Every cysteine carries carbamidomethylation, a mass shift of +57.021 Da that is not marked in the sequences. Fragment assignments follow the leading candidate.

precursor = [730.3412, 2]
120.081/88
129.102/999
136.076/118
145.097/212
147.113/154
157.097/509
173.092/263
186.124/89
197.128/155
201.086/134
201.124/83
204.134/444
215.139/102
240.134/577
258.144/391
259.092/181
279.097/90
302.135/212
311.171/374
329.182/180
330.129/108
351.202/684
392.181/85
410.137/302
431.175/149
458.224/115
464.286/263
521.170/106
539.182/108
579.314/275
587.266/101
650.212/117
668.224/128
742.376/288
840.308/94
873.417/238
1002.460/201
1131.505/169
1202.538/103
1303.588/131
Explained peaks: 120.081 is F immonium, 129.102 is a1, 136.076 is Y immonium, 145.097 is int TA-CO, 147.113 is y1, 157.097 is b1, 173.092 is int TA, 186.124 is y2-H2O, 201.086 is int AE, 204.134 is y2, 240.134 is b2-H2O, 258.144 is b2, 259.092 is int EE, 279.097 is int YD, 302.135 is int TAE, 311.171 is b3-H2O, 329.182 is b3, 330.129 is int AEE, 351.202 is y3, 392.181 is int YDI, 410.137 is int MYD, 431.175 is int TAEE, 458.224 is b4, 464.286 is y4, 539.182 is int EMYD, 579.314 is y5, 587.266 is b5, 742.376 is y6, 873.417 is y7, 1002.460 is y8, 1131.505 is y9, 1202.538 is y10, 1303.588 is y11
Suggested sequence: (carb)-ITAEEMYDIFGK
P(correct): 99%
Chemical formula: C65H98N14O22S
Taxon: Homo sapiens
Order not shown by the fragments: none

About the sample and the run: Origin (species): Homo sapiens. Sample conditions: clinical group: histologically normal; time: adult; material: monocytes; extract: basic reversed-phase peptide fractionation; method: basic reversed-phase fractionation, LTQ Orbitrap Elite; fraction: 13. Protease for the digest: trypsin. Fragmentation used: HCD.